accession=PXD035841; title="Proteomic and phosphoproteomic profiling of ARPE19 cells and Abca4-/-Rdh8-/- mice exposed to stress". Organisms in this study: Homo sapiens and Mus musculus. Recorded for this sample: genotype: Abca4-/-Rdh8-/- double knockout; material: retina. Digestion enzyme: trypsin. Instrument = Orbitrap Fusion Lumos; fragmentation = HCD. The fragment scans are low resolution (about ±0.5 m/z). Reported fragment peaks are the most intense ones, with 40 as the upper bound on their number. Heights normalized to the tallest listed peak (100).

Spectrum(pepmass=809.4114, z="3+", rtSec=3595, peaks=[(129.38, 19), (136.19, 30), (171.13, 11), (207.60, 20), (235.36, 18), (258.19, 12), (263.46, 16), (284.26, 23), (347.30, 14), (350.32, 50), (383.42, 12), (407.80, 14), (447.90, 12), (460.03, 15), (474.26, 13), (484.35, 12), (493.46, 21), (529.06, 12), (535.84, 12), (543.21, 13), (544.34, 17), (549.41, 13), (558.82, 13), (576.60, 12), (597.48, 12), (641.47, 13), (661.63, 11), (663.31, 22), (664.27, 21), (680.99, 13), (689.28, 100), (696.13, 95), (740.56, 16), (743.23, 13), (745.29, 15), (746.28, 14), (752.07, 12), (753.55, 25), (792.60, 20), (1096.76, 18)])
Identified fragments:
- 347.30: y3+
- 663.31: y6+
- 792.60: y7+
- 407.80: b7++
- 544.34: y5-H2O+
- 484.35: b4-H2O+
- 474.26: a4+
- 136.19: imm. Y
Putative IDs:
#1 KNQMQIASTLLN(deam)YGAETNTVTK, 30%
#2 KN(deam)QMQIASTLLNYGAETNTVTK, 10%
#3 KNQMQ(deam)IASTLLNYGAETNTVTK, 5%
#4 KNQ(deam)MQIASTLLNYGAETNTVTK, 5%
#5 anything else, 50%